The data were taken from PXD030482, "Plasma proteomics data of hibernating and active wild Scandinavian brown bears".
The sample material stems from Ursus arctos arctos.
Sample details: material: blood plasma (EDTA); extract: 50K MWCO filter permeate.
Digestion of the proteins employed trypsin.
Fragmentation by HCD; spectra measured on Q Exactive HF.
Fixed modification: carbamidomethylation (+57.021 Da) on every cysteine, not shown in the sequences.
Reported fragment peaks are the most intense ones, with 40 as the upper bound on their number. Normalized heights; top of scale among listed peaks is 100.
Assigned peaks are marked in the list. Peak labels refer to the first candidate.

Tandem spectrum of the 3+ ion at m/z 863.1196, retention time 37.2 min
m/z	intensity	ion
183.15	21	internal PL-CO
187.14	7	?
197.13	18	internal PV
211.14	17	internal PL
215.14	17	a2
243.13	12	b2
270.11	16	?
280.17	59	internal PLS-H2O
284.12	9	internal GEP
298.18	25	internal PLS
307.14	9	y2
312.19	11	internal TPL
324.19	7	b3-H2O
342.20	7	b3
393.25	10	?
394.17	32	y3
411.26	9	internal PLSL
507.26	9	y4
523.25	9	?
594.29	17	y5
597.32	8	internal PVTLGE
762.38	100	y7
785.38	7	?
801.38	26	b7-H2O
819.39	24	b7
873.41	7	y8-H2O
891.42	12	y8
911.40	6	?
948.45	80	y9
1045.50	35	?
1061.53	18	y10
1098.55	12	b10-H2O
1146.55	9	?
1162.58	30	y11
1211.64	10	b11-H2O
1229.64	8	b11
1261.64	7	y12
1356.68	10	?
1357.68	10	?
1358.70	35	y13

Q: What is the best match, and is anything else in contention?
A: EIVM(ox)TQTPLSLPVTLGEPASISCK
Chance of being right: 99%

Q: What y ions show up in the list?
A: y2, y3, y4, y5, y7, y8, y9, y10, y11, y12 and y13.